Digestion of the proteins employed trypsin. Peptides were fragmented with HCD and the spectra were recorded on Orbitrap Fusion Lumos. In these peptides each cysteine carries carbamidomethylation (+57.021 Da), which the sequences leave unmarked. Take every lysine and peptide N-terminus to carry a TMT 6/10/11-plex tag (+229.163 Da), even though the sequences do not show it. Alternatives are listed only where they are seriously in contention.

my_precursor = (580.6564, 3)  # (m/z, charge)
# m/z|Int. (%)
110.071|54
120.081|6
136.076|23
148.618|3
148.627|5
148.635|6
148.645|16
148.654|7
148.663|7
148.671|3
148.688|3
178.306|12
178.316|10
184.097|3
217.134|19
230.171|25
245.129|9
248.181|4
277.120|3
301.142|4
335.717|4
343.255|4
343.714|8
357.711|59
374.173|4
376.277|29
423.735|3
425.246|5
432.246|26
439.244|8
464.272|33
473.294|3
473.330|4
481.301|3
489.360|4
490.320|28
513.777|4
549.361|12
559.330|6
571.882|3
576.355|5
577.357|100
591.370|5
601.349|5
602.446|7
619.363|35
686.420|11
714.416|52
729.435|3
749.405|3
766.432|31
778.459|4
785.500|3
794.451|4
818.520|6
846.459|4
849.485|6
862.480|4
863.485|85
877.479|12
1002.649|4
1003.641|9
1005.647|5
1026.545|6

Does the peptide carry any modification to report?
Negative.

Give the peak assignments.
376.277: y1 +K
490.320: y2 +N
619.363: y3 +E
766.432: y4 +F
863.485: y5 +P
432.246: y5 2+
1026.545: y6 +Y
513.777: y6 2+
464.272: b2 +AY
577.357: b3 +I
714.416: b4 +H
357.711: b4 2+
877.479: b5 +Y
439.244: b5 2+
473.294: y2-NH3
601.349: y3-H2O
749.405: y4-NH3
846.459: y5-NH3
423.735: y5-NH3 2+
549.361: a3
686.420: a4
849.485: a5
217.134: int. PF-CO
245.129: int. PF
277.120: int. FE
374.173: int. PFE
110.071: imm H
120.081: imm F
136.076: imm Y
230.171: whole tag

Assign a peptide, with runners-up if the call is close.
AYIHYPFENK - almost certain, 99%

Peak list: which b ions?
b2, b3, b4 and b5.

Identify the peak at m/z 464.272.
The peak at m/z 464.272 is the ion b2, which here means the first 2 residues (AY), charge 1+.

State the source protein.
Isoleucine--tRNA ligase, cytoplasmic (At4g10320, F4JLM5), residues 568 to 577 (shared; other genes: 4).